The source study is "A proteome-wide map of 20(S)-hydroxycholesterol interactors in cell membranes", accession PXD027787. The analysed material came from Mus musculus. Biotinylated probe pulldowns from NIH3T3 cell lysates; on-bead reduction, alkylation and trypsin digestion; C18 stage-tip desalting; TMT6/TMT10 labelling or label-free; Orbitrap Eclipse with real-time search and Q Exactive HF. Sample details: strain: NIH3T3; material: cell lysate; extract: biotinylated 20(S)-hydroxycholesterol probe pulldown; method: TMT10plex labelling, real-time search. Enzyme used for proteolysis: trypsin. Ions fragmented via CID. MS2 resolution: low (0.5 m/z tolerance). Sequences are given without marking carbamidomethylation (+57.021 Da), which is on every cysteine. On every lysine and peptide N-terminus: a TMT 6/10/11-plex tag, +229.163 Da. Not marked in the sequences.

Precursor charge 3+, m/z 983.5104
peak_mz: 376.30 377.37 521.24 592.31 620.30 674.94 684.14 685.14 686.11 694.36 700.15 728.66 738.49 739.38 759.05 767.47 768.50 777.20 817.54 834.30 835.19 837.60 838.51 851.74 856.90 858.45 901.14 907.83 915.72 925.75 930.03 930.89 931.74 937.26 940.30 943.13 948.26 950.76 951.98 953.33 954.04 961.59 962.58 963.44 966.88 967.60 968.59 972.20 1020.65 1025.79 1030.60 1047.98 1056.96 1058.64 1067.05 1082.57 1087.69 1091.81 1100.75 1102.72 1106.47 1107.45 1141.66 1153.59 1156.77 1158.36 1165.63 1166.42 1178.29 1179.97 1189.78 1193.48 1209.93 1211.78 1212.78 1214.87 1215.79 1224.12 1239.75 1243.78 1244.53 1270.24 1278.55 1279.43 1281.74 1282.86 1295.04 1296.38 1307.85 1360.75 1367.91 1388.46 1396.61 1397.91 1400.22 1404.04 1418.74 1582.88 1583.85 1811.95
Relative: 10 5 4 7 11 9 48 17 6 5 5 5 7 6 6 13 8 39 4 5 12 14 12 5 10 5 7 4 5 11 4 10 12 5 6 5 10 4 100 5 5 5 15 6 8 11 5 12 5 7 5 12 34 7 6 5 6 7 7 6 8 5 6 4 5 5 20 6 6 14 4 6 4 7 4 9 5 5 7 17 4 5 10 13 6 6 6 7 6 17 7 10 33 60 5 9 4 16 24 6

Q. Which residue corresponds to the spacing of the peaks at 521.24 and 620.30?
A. The distance between the peaks is 99.06, which fits the residue mass of valine (V), 99.07.

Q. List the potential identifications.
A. YAGVFAENAEDADGKDVFNTK (0.99)

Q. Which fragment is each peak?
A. y1 376.30 | b3 521.24 | b4 620.30 | y8(2+) 684.14 | y4 738.49 | b5 767.47 | b5+i 768.50 | y10(2+) 777.20 | y5 837.60 | y13-H2O(2+) 925.75 | b7 967.60 | b7+i 968.59 | b16(2+) 1056.96 | y16(2+) 1091.81 | b17(2+) 1106.47 | b18(2+) 1179.97 | y18(2+) 1214.87 | y20(2+) or b20-H2O(2+) 1278.55 | b10 1281.74 | b11 1396.61 | b13 1582.88

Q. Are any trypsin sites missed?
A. The missed-cleavage count is 1, with no cut after K15.

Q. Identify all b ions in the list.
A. b3, b4, b5, b7, b10, b11, b13, b16, b17 and b18.

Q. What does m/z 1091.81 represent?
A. For m/z 1091.81, the assignment is y16(2+): the last 16 residues (AENAEDADGKDVFNTK), charge 2+.